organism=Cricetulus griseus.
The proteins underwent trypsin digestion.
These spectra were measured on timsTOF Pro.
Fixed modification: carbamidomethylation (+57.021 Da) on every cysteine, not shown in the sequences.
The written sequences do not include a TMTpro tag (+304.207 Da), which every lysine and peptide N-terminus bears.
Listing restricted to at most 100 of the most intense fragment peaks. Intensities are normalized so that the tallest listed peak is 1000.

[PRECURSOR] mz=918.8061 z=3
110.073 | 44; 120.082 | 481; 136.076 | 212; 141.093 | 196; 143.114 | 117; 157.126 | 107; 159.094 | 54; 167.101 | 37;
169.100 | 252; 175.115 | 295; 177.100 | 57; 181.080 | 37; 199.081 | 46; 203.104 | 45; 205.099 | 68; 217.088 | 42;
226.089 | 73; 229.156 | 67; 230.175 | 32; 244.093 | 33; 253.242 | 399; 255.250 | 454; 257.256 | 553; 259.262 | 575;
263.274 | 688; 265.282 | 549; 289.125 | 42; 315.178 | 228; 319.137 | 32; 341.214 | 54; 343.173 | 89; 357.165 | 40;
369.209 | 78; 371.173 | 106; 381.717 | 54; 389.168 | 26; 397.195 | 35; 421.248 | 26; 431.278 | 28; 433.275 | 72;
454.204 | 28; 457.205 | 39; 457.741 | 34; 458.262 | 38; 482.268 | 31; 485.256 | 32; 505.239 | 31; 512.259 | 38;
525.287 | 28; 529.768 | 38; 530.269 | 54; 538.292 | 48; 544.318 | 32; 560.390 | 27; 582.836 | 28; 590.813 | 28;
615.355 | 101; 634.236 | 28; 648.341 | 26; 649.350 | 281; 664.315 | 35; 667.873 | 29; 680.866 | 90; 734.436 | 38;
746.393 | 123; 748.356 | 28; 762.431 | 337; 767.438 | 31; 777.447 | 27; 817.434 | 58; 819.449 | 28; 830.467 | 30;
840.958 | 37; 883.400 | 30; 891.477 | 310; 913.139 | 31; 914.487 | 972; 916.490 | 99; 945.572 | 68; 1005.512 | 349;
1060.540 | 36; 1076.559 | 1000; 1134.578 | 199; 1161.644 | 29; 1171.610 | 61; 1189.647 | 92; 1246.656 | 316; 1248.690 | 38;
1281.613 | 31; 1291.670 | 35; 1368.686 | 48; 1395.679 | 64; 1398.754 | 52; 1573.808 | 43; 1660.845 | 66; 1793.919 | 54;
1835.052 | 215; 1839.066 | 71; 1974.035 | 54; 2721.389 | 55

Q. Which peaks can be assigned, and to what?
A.
544.318 → y5
615.355 → y6
746.393 → y7
817.434 → y8
914.487 → y9
457.741 → y9^2
1134.578 → y11
1395.679 → y14
433.275 → b1
649.350 → b3
762.431 → b4
891.477 → b5
1005.512 → b6
1076.559 → b7
1189.647 → b8
1246.656 → b9
343.173 → y3-17
1060.540 → y10-17
1171.610 → b8-18
1398.754 → b11-18
1660.845 → b14-17
734.436 → a4
1161.644 → a8
913.139 → precursor-17^3
205.099 → GF internal
244.093 → EN internal
319.137 → GGFG internal
371.173 → PAMA internal
120.082 → Imm-F
136.076 → Imm-Y

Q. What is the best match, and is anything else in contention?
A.
1. QSELENALGIGGFGYPAMAAINAR (99%)